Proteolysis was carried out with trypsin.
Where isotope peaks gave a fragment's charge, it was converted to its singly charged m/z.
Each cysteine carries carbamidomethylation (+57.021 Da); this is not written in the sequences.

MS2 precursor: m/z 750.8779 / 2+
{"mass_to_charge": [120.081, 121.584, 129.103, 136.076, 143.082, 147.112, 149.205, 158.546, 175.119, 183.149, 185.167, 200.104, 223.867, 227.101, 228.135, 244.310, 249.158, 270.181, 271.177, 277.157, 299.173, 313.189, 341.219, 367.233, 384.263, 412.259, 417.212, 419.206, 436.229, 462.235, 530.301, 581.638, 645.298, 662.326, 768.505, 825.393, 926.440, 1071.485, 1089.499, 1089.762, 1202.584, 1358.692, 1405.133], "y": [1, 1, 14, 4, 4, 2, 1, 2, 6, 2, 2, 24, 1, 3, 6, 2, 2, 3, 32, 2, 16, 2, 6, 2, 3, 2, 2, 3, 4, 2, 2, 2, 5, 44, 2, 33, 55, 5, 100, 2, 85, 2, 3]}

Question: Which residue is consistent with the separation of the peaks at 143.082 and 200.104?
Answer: The residue mass of glycine (G) is 57.021, which matches the gap of 57.022.

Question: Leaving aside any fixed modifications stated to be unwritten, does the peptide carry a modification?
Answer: Nope.

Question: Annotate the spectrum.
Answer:
Imm-F: 120.08
Imm-Y: 136.08
b2: 143.08
y1: 175.12
b3: 200.10
int PE: 227.10
int AGV: 228.14
int LY-CO: 249.16
int GVL: 270.18
a4: 271.18
int LY: 277.16
b4: 299.17
int AGVL: 341.22
a5: 384.26
b5: 412.26
y3-NH3: 419.21
y3: 436.23
y5-NH3: 645.30
y5: 662.33
y6: 825.39
y7: 926.44
y8-H2O: 1071.49
y8: 1089.50
y9: 1202.58
y11: 1358.69

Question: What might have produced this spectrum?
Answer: AAGVLYTYPENFR (99%)

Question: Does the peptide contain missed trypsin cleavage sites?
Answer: Count: 0.